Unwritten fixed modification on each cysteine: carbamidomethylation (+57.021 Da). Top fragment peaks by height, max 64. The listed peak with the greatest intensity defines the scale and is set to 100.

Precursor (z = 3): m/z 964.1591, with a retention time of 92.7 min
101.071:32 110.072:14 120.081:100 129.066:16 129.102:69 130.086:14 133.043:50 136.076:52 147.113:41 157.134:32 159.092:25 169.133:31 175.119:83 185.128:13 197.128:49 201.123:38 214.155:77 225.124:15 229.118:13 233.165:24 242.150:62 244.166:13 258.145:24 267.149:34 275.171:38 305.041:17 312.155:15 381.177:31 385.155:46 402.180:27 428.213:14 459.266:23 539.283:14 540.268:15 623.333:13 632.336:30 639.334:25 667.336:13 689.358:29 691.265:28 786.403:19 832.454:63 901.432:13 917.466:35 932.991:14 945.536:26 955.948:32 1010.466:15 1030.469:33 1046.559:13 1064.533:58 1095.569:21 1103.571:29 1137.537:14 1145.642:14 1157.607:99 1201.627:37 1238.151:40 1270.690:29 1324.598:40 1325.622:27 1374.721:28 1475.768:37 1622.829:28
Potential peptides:
1. QLCSPVDNIQIFTNDSLLTVNKDQK (99%)
Modifications: only the fixed ones; Formula: C124H204N34O43S; Monoisotopic mass: 2889.4542 Da; Mass error: +0.4 ppm; Matched intensity: 46%; Backbone bonds with an ion: 13 of 24; Species: Homo sapiens; Stretches of unproven order: Q1-L2, P5-V6, D7-I11, N14-D15, S16-L17, T19-V20, N21-D23
Interpreted peaks: 101.071: a1, 120.081: F immonium, 129.102: y1-H2O, 130.086: y1-NH3, 133.043: C(cam) immonium, 147.113: y1, 214.155: a2, 225.124: b2-NH3, 242.150: b2, 258.145: y2-NH3, 275.171: y2, 312.155: internal PVD, 385.155: b3-NH3, 402.180: b3, 539.283: internal PVDNI, 632.336: y5, 667.336: internal PVDNIQ, 832.454: y7, 945.536: y8, 1010.466: b9-NH3, 1103.571: y19^2+, 1137.537: b10-H2O, 1145.642: y10, 1201.627: y21^2+, 1374.721: y12, 1475.768: y13, 1622.829: y14

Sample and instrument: The sample comes from Homo sapiens. Sample conditions: material: bladder tissue; method: LC-MS/MS, Q Exactive HF. For digestion, trypsin was used. Fragmentation by HCD.